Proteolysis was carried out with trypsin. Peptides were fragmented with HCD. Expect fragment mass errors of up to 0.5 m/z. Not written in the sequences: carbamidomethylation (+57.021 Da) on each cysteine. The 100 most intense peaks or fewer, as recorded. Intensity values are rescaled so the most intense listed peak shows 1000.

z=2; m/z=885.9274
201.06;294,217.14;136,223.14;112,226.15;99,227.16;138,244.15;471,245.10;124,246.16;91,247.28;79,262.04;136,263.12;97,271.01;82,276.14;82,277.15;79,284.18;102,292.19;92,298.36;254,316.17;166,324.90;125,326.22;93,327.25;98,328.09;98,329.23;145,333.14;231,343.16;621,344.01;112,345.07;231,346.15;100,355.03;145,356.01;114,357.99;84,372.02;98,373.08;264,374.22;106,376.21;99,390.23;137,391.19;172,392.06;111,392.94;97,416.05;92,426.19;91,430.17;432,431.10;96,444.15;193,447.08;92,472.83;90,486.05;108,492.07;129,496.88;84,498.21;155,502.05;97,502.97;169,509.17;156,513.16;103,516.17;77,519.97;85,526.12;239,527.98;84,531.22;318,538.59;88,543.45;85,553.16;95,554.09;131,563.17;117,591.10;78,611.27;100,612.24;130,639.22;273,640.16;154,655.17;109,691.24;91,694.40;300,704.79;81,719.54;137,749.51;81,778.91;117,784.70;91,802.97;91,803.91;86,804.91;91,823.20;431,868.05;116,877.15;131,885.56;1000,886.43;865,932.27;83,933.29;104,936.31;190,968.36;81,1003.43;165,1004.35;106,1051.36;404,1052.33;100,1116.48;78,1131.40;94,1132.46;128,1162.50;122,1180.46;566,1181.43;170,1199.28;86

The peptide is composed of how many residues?
15 amino acid residues.

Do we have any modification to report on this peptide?
None.

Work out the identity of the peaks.
201.06 b2, 316.17 b3, 343.16 y3, 426.19 b4-H2O, 430.17 y4, 431.10 y4 iso1, 444.15 b4, 526.12 y9²⁺, 531.22 y5, 563.17 a5, 591.10 b5, 694.40 y6, 823.20 y7, 936.31 y8, 1051.36 y9, 1052.33 y9 iso1, 1162.50 y10-H2O, 1180.46 y10, 1181.43 y10 iso1

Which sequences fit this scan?
  VTDQFEDIEYTSPVK (99%)

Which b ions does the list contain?
b2, b3, b4 and b5.